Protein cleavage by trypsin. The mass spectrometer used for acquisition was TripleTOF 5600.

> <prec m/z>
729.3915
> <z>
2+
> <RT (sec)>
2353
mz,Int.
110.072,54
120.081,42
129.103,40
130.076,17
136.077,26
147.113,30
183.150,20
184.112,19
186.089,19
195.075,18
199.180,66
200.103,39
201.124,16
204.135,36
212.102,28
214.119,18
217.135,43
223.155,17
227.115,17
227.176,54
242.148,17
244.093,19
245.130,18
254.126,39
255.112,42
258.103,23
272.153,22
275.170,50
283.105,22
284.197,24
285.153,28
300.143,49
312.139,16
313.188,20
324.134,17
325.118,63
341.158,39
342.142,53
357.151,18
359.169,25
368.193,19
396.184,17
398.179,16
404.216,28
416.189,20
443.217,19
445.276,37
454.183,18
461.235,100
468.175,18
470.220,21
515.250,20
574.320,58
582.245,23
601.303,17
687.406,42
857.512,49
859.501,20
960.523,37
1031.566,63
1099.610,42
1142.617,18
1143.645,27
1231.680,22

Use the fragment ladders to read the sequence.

Neutral precursor mass: 1456.768 Da, from m/z 729.3915 at charge 2+.

The y-ion series, read from the C-terminus, with a start of 19.018 (water plus a proton):
y1 147.113: +128.095 = K
y2 204.135: +57.022 = G
y3 275.170: +71.035 = A
y4 404.216: +129.046 = E
y5 461.235: +57.019 = G
y6 574.320: +113.085 = L/I
y7 687.406: +113.086 = L/I
y9 857.512: +170.106 = a gap that may be A + V, or G + L/I (this step gives no order)
y ion 1099.610: +242.098 = a gap that may be N + Q (this step gives no order)
How far from the last y ion to MH+? 358.17 = a gap, not read here

b ions: N-terminus first, starting mass one proton (1.007):
b2 212.102: +211.095 = a gap that may be N + P (this step gives no order)
b3 359.169: +147.067 = F
b4 416.189: +57.020 = G

Given the precursor mass, the b ion at 416.189 and the y ion at 857.512 break bonds that are 185.08 apart: a gap that may be A + N, or G + Q (this step gives no order)

What the steps support is (211.095 Da)FG(185.08 Da)(170.106 Da)LLGEAGK; they leave the rest open. L stands for leucine or isoleucine, which have the same mass.

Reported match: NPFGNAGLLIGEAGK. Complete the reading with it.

211.095: NP, 211.096 by calculation
185.08: NA, 185.080 by calculation
170.106: GL, 170.106 by calculation
The peptide's calculated mass is 1456.767 Da.

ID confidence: very strong
Fragment matches:
* 120.081 = immonium F
* 129.103 = y1-H2O
* 147.113 = y1
* 195.075 = b2-NH3
* 204.135 = y2
* 212.102 = b2
* 242.148 = internal AGL
* 275.170 = y3
* 284.197 = internal GLL
* 341.158 = b3-H2O
* 342.142 = b3-NH3
* 359.169 = b3
* 398.179 = b4-H2O
* 404.216 = y4
* 416.189 = b4
* 443.217 = y5-H2O
* 461.235 = y5
* 574.320 = y6
* 687.406 = y7
* 857.512 = y9
* 1099.610 = y12